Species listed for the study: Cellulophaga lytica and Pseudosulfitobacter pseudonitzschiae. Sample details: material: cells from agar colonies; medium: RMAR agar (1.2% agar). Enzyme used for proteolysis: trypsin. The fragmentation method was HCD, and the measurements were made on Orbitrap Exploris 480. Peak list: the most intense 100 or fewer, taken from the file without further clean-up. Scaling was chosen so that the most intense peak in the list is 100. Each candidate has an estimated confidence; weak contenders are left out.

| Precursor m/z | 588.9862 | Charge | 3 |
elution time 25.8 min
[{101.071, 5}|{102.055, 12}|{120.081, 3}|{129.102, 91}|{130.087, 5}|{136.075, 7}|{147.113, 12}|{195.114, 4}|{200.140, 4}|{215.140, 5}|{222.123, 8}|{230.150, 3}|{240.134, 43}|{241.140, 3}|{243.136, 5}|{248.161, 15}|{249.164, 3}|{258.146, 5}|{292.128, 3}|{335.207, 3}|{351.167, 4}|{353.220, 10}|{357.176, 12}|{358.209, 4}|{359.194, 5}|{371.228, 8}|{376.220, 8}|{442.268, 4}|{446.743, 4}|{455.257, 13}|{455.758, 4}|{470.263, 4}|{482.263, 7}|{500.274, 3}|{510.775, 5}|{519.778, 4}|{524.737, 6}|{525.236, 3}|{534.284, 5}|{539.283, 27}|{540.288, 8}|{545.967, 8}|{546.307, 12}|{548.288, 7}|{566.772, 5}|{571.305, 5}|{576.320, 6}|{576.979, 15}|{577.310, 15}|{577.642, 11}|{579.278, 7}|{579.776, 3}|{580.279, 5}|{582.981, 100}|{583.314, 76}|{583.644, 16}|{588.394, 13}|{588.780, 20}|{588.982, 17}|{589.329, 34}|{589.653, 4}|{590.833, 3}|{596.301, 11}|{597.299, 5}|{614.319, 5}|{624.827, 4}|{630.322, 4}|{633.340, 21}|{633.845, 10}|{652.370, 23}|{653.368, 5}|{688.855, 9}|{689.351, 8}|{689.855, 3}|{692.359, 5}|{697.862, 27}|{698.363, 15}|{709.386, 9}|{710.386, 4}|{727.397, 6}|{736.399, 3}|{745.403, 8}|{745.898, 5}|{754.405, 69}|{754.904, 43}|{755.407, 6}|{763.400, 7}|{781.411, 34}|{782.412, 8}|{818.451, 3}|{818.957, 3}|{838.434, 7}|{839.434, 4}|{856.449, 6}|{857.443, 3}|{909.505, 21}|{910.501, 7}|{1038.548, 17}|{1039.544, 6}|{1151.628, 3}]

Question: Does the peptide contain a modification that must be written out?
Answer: Negative.

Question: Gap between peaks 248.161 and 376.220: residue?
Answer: Observed difference: 128.059. Matching residue: glutamine (Q). Residue mass: 128.059.

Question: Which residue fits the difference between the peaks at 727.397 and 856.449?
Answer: The interval measures 129.052 and matches glutamate (E), residue mass 129.043.

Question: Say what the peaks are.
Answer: Imm-Q 101.071; a1 102.055; y1-H2O 129.102; y1-NH3 130.087; Imm-Y 136.075; y1 147.113; int. LE-CO 215.140; a2 230.150; b2-H2O 240.134; b2-H2O iso1 241.140; int. LE 243.136; y2 248.161; y2 iso1 249.164; b2 258.146; int. YQ 292.128; b3-H2O 353.220; int. LEN 357.176; y3-H2O 358.209; y3-NH3 359.194; b3 371.228; y3 376.220; y7-NH3++ 446.743; y7++ 455.257; y7++ iso1 455.758; int. LENI 470.263; b4-H2O 482.263; b4 500.274; y8-H2O++ 510.775; y8++ 519.778; y4 539.283; y4 iso1 540.288; y13+++ 545.967; b9-H2O++ 548.288; y9++ 576.320; parent-H2O+++ 582.981; parent-H2O+++ iso1 583.314; parent-H2O+++ iso2 583.644; parent+++ 588.982; b5-H2O 596.301; b5-H2O iso1 597.299; b5 614.319; y10-NH3++ 624.827; y10++ 633.340; y10++ iso1 633.845; y5 652.370; y5 iso1 653.368; y11-H2O++ 688.855; y11-H2O++ iso1 689.351; y11-H2O++ iso2 689.855; y11++ 697.862; y11++ iso1 698.363; b6-H2O 709.386; b6-H2O iso1 710.386; b6 727.397; y12-H2O++ 745.403; y12++ 754.405; y12++ iso1 754.904; y12++ iso2 755.407; y6-H2O 763.400; y6 781.411; y6 iso1 782.412; y13++ 818.451; y13++ iso1 818.957; b7-H2O 838.434; b7-H2O iso1 839.434; b7 856.449; y7 909.505; y7 iso1 910.501; y8 1038.548; y8 iso1 1039.544; y9 1151.628

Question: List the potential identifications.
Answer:
1. EKLENIEKELYQTK: 0.99